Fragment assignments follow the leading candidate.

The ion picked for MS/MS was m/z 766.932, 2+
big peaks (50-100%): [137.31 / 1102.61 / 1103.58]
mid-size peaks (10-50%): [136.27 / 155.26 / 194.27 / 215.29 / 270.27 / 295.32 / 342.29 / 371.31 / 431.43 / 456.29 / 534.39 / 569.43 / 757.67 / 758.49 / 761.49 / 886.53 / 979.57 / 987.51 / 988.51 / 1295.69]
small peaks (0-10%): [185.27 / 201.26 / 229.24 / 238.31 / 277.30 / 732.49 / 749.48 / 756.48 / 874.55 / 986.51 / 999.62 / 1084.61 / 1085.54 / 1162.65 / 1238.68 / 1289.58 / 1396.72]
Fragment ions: 155.26: y1 +K[Label:13C(6)15N(2)], 270.27: y2 +D, 371.31: y3 +T, 534.39: y4 +Y, 761.49: y6 +NL, 874.55: y7 +I, 1102.61: y9 +PM, 1238.68: y10 +K[Label:13C(6)15N(2)], 1295.69: y11 +G, 1396.72: y12 +T, 238.31: b2 +K[Label:13C(6)15N(2)]T, 295.32: b3 +G, 431.43: b4 +K[Label:13C(6)15N(2)], 886.53: b8, 999.62: b9 +L, 1162.65: b10 +Y, 137.31: y1-H2O, 1084.61: y9-H2O, 277.30: b3-H2O, 136.27: imm(Y), 1085.54: y9-H2O M+1, 1103.58: y9 M+1
Suggested sequence: K[Label:13C(6)15N(2)]TGK[Label:13C(6)15N(2)]PMINLYTDK[Label:13C(6)15N(2)]
Confidence: almost certain, 99%
Mods: a heavy SILAC label on K1, a heavy SILAC label on K4 and a heavy SILAC label on K13
Molecular formula: C49[13C]18H113N11[15N]6O20S
Share of listed intensity explained: 70%
Bond coverage: 11 of 12
Source protein: TATA-binding protein-associated factor 2N (TAF15, Q92804)
Residues: 265-277
Neutral mass: 1531.849 Da

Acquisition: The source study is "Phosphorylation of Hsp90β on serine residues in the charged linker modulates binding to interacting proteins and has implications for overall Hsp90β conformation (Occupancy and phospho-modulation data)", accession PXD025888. The sample is from Homo sapiens. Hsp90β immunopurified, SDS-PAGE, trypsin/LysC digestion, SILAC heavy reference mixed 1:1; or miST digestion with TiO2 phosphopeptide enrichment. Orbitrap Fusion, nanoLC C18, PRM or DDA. The data come from Orbitrap Fusion. MS2 resolution: low (0.5 m/z tolerance).